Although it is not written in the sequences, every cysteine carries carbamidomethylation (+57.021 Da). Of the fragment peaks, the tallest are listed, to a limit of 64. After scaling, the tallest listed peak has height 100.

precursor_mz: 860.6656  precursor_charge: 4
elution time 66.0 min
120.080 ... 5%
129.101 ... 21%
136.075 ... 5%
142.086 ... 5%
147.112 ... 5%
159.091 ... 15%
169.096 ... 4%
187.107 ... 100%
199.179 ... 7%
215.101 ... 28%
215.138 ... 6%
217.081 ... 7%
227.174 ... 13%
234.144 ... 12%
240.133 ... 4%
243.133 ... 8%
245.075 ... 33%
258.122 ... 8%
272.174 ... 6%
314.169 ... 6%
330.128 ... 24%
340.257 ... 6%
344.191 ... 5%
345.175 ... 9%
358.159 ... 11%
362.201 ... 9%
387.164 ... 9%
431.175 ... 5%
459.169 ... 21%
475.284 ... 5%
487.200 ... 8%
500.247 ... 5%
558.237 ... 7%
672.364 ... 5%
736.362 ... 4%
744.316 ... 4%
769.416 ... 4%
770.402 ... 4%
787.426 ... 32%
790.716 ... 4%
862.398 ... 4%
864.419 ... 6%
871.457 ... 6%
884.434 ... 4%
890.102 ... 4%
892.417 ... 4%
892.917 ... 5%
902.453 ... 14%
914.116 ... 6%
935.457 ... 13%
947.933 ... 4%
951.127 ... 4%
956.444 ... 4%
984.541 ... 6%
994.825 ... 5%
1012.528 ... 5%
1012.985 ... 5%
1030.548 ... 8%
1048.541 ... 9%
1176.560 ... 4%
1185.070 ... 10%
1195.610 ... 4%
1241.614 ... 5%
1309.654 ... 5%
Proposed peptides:
  DVDEIEAWISEKLQTASDESYKDPTNIQSK (99%)
Cleavages seen: 16 of 29
Organism: Homo sapiens
Stretches of unproven order: D1-V2, I5-A7, S10-K12, T15-Y21, P24-N26
Peaks accounted for: 129.101 y1-18 | 136.075 Imm-Y | 147.112 y1 | 159.091 Imm-W | 187.107 a2 | 215.101 b2 | 215.138 internal EI-28 | 217.081 internal SE | 234.144 y2 | 243.133 internal EI | 245.075 internal DE | 258.122 internal AW | 314.169 internal IEA | 330.128 b3 | 344.191 y9(3+) | 345.175 y3-17 | 358.159 internal DEI | 362.201 y3 | 387.164 internal EAW | 431.175 a4 | 459.169 b4 | 475.284 y4 | 487.200 internal DEIE | 500.247 internal IEAW | 672.364 y6-18 | 769.416 y7-18 | 770.402 y7-17 | 787.426 y7 | 890.102 y23(3+) | 892.417 y16(2+) | 892.917 y16(2+) 13C | 902.453 y8 | 947.933 y17-17(2+) | 956.444 y17(2+) | 1012.528 y9-18 | 1012.985 y18(2+) | 1030.548 y9 | 1176.560 y21-17(2+) | 1185.070 y21(2+) | 1241.614 y22(2+)

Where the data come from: Sample: Homo sapiens. Recorded for this sample: clinical group: histologically normal; time: fetal; material: heart; extract: basic reversed-phase peptide fractionation; method: basic reversed-phase fractionation, LTQ Orbitrap Elite; fraction: 04. The protease here was trypsin. Fragmentation technique: HCD.